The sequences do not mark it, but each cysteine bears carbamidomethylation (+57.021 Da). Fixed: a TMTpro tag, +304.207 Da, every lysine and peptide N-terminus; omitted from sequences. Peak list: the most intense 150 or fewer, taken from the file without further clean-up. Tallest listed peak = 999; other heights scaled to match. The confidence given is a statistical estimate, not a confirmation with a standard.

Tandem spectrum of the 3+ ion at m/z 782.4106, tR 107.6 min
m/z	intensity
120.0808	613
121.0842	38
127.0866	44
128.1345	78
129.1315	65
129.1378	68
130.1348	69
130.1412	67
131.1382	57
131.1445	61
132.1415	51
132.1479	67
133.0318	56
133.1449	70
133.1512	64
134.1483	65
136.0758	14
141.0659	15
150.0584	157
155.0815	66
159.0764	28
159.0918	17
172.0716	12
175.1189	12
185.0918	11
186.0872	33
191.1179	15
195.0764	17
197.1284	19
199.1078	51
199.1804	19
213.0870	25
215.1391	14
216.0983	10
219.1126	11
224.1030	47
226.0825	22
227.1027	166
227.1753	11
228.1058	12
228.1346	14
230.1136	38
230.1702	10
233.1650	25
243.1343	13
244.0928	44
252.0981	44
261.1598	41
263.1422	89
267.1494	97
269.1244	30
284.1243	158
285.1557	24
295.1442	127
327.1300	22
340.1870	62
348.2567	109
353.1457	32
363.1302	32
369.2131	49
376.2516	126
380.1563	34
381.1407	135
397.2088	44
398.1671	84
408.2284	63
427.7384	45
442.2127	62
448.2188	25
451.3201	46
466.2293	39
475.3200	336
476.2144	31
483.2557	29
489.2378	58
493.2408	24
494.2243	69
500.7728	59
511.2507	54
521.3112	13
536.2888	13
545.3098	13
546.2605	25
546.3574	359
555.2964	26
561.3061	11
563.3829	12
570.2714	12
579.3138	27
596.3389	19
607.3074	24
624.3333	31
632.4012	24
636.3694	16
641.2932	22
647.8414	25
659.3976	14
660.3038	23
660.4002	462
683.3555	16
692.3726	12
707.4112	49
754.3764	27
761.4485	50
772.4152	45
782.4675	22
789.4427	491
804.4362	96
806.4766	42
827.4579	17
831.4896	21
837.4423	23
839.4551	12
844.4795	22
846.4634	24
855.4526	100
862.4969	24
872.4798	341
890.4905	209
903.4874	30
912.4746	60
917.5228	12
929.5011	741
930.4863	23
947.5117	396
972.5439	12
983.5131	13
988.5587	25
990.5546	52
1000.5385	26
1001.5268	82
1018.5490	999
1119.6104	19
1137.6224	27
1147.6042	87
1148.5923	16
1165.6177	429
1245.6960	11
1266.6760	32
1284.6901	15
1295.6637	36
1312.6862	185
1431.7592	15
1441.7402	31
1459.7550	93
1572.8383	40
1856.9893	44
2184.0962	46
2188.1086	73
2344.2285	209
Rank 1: AVANETGAFFFLINGPEIM - confident
Formula: C103[13C]7H166N22[15N]2O30S | Explained intensity: 80% | Protein match: Transitional endoplasmic reticulum ATPase (Vcp, P46462) | Protein positions: 257-275 | Taxon: Rattus norvegicus | Specificity: one end was not made by the enzyme
Assignments: 150.0584 y1 | 263.1422 y2 | 489.2378 y4 | 546.2605 y5 | 660.3038 y6 | 376.2516 b1 | 475.3200 b2 | 546.3574 b3 | 660.4002 b4 | 789.4427 b5 | 890.4905 b6 | 947.5117 b7 | 1018.5490 b8 | 1165.6177 b9 | 1312.6862 b10 | 1459.7550 b11 | 1572.8383 b12 | 1856.9893 b15 | 772.4152 b5-17 | 872.4798 b6-18 | 929.5011 b7-18 | 930.4863 b7-17 | 1000.5385 b8-18 | 1001.5268 b8-17 | 1147.6042 b9-18 | 1148.5923 b9-17 | 1295.6637 b10-17 | 1441.7402 b11-18 | 348.2567 a1 | 632.4012 a4 | 761.4485 a5 | 862.4969 a6 | 990.5546 a8 | 1137.6224 a9 | 1284.6901 a10 | 1431.7592 a11 | 127.0866 int. GP-28 | 141.0659 int. TG-18 | 155.0815 int. GP | 159.0764 int. TG | 172.0716 int. NG | 186.0872 int. AN | 191.1179 int. AF-28 | 199.1078 int. PE-28 | 199.1804 int. LI-28 | 215.1391 int. EI-28 | 216.0983 int. NE-28 | 219.1126 int. AF | 226.0825 int. NE-18 | 227.1027 int. PE | 227.1753 int. LI | 228.1346 int. IN | 230.1136 int. TGA | 233.1650 int. FL-28 | 243.1343 int. EI | 244.0928 int. NE | 261.1598 int. FL | 267.1494 int. FF-28 | 269.1244 int. NGP | 284.1243 int. GPE | 285.1557 int. VAN | 295.1442 int. FF | 340.1870 int. PEI | 397.2088 int. GPEI | 398.1671 int. NGPE | 408.2284 int. FFL | 442.2127 int. FFF | 521.3112 int. FFLI | 555.2964 int. FFFL | 120.0808 Imm-F | 128.1345 reporter ion | 129.1315 reporter ion | 129.1378 reporter ion | 130.1348 reporter ion | 130.1412 reporter ion | 131.1382 reporter ion | 131.1445 reporter ion | 132.1415 reporter ion | 132.1479 reporter ion | 133.1449 reporter ion | 133.1512 reporter ion | 134.1483 reporter ion | 121.0842 Imm-F isotope | 228.1058 int. PE isotope

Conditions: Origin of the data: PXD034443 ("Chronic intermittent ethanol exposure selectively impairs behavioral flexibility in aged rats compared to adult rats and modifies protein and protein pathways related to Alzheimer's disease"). The sample originates from Rattus norvegicus. Sample details: material: hippocampus; time: aged (70 weeks old at start); tmt mix: ethanol gavage and water gavage rats; fraction: 9. Proteins were proteolysed with trypsin. The spectra were recorded on Q Exactive HF.